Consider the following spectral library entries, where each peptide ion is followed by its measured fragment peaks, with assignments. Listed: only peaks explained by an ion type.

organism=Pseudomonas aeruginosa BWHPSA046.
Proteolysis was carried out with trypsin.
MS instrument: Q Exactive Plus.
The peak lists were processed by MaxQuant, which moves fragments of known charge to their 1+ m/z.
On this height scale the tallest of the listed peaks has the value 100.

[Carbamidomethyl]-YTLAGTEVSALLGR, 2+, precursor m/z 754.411
175.119=8 (y1)
193.097=58 (a1)
294.145=15 (a2)
304.129=53 (b2-H2O)
322.140=28 (b2)
417.213=35 (b3-H2O)
435.222=9 (b3)
616.382=14 (y6)
715.447=13 (y7)
844.489=20 (y8)
945.540=22 (y9)
984.548=8 (y10-H2O)
1002.557=100 (y10)
1073.594=94 (y11)
1186.678=89 (y12)
1287.723=18 (y13)
Confidence: 0.85